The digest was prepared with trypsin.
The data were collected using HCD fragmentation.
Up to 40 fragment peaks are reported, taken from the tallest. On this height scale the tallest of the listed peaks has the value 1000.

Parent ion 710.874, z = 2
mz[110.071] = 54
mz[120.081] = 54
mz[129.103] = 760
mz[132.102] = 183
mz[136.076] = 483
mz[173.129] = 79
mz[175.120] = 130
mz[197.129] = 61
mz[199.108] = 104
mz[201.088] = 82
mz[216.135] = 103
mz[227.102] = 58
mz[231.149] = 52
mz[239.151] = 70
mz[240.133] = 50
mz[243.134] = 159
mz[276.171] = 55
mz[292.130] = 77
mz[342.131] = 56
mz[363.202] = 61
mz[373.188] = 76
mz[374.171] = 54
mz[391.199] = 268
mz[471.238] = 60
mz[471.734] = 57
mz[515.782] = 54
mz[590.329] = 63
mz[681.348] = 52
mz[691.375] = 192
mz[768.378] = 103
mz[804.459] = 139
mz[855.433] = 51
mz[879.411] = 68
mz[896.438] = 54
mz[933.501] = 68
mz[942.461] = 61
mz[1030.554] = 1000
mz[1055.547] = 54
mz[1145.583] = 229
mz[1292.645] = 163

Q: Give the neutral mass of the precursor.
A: The calculation (m/z − 1.00728) × 2 returns 1419.733 Da.

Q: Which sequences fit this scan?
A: KFDPEITSTQVR 99%

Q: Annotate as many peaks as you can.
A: 175.120 = y(1), 590.329 = y(5), 691.375 = y(6), 804.459 = y(7), 933.501 = y(8), 1030.554 = y(9), 515.782 = y(9)^2, 1145.583 = y(10), 1292.645 = y(11), 276.171 = b(2), 391.199 = b(3), 373.188 = b(3)-18, 374.171 = b(3)-17, 363.202 = a(3), 199.108 = internal PE-28, 227.102 = internal PE, 243.134 = internal EI, 342.131 = internal DPE, 120.081 = immonium F

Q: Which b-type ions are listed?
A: b2 and b3.

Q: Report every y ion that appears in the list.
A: y1, y5, y6, y7, y8, y9, y10 and y11.